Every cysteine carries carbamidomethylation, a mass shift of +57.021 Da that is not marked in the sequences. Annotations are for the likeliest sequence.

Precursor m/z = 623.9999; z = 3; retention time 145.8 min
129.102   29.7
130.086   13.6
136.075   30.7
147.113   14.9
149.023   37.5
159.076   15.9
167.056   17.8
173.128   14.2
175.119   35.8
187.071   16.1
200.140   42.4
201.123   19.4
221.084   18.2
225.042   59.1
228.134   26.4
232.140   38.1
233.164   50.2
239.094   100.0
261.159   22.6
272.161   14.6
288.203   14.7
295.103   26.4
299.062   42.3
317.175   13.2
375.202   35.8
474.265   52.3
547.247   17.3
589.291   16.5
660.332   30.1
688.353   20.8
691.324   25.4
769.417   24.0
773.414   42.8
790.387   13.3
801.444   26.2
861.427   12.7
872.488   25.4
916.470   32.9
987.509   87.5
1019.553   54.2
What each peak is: 147.113 y1 +K; 691.324 y7; 790.387 y8 +V; 861.427 y9 +A; 187.071 b2 +DA; 129.102 y1-H2O; 130.086 y1-NH3; 200.140 y2-H2O; 201.123 y2-NH3; 272.161 y3-NH3; 159.076 a2
Best candidate: DAVGVAGINVLAVGESEAAK
Certainty: 0.90
Elemental formula: C80H136N22O29
Calculated monoisotopic mass: 1868.9844 Da
Mass error: -3.5 ppm
Explained intensity: 18%
Bonds covered: 5 of 19
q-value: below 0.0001
Precursor neutral mass: 1868.978 Da

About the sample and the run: Source species: Schistosoma mansoni. Proteins were cut into peptides with trypsin.